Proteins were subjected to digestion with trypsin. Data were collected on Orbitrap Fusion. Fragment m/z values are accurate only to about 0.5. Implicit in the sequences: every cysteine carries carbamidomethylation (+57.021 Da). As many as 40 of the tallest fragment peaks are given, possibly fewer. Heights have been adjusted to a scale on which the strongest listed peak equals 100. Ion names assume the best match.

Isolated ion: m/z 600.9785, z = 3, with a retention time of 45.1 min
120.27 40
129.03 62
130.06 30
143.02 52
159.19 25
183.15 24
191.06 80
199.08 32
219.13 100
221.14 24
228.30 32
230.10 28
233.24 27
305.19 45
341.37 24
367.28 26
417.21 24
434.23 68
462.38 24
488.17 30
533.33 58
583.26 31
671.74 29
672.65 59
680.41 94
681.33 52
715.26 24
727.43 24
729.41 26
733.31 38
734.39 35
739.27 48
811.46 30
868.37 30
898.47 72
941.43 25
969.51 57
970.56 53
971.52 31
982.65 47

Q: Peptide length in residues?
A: The peptide is 16 residues long.

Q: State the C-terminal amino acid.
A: K, lysine.

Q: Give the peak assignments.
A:
- y3, 305.19
- y4, 434.23
- y5, 533.33
- y6, 680.41
- y7, 811.46
- y8, 898.47
- y9, 969.51
- b2, 230.10
- b6, 733.31
- b6++, 367.28
- y1-H2O, 129.03
- y4-NH3, 417.21
- a4, 462.38
- immonium F, 120.27
- y6 isotope, 681.33

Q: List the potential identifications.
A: TKFLNEVASMFVEASK - 99%

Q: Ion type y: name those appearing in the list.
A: y3, y4, y5, y6, y7, y8 and y9.

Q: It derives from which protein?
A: Probable transcription factor At1g61730 (At1g61730, Q9SYA9), residues 355 to 370; the same sequence is also encoded elsewhere (other genes: 4).

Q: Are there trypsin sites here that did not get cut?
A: 1 altogether: after K2.

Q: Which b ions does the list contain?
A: b2 and b6.